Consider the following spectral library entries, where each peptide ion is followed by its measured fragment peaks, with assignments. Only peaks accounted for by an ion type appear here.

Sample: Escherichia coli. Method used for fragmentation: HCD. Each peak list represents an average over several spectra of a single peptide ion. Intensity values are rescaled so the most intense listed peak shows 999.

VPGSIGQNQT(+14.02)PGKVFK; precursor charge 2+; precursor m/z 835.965
129.103 | 209 (y1-H2O)
147.114 | 133 (y1)
169.135 | 184 (a2)
197.130 | 140 (b2)
242.116 | 101 (PGS internal)
283.178 | 247 (PGK internal)
294.183 | 374 (y2)
323.172 | 83 (b4-H2O)
341.184 | 182 (b4)
355.201 | 126 (PGSI internal)
382.248 | 107 (PGKV internal)
393.252 | 204 (y3)
426.274 | 122 (a5)
436.258 | 108 (b5-H2O)
454.269 | 137 (b5)
529.317 | 147 (PGKVF internal)
639.852 | 80 (b13^2)
640.348 | 86 (b13^2 13C)
665.883 | 75 (y12^2)
675.423 | 654 (y6)
689.384 | 119 (b14^2)
737.909 | 97 (y14^2)
777.928 | 205 (y15-NH3^2)
786.436 | 999 (y15^2)
826.969 | 177 (p-H2O^2)
827.468 | 256 (p-H2O^2 13C)
918.550 | 88 (y8)
978.503 | 109 (b10-H2O)
996.517 | 205 (b10)
1032.590 | 161 (y9)
1217.673 | 482 (y11)
1278.693 | 82 (b13)
1330.762 | 106 (y12)
1377.760 | 75 (b14)
1474.808 | 173 (y14)
ID confidence: high, 99%